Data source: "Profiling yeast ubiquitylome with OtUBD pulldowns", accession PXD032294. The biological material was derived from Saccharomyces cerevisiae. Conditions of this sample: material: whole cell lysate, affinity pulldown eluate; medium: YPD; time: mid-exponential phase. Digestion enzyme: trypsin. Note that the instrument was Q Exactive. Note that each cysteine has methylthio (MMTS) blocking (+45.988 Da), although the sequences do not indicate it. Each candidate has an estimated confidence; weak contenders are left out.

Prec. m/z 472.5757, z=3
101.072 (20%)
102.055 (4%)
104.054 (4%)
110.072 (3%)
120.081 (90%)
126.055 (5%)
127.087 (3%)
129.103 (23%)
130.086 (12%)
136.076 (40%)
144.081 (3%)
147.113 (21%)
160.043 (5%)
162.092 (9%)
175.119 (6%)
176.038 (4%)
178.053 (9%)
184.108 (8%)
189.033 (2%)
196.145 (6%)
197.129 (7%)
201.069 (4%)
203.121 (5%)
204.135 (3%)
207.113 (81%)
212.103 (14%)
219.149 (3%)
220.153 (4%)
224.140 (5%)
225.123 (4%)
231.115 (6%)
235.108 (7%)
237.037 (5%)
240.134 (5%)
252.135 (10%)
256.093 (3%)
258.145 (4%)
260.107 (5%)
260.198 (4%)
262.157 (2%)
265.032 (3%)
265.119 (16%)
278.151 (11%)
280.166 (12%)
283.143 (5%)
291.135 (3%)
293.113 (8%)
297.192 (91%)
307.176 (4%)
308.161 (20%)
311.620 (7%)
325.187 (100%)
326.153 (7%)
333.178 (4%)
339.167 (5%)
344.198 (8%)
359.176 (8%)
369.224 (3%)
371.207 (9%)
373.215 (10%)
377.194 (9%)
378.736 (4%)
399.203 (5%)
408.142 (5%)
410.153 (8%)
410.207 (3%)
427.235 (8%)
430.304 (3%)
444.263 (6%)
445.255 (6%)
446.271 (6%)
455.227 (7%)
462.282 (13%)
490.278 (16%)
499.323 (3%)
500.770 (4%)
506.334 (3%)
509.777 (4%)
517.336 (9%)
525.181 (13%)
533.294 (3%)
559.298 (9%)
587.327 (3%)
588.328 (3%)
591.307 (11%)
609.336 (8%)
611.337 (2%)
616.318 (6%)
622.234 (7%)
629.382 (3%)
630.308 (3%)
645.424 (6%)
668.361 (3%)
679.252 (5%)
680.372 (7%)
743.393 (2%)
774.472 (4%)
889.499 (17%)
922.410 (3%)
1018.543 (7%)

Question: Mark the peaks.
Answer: 147.113 (y1), 260.198 (y2), 430.304 (y4), 517.336 (y5), 645.424 (y6), 774.472 (y7), 889.499 (y8), 445.255 (y8^2), 1018.543 (y9), 509.777 (y9^2), 591.307 (y10^2), 235.108 (b2), 129.103 (y1-H2O), 130.086 (y1-NH3), 499.323 (y5-H2O), 378.736 (y7-H2O^2), 500.770 (y9-H2O^2), 207.113 (a2), 240.134 (SGL-H2O internal), 258.145 (SGL internal), 408.142 (YED internal), 102.055 (imm. E), 120.081 (imm. F), 136.076 (imm. Y)

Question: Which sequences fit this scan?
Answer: SFYEDEKSGLIK
Assignment confidence: 90%
Alternative assignments: nothing close

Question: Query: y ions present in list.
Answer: y1, y2, y4, y5, y6, y7, y8, y9 and y10.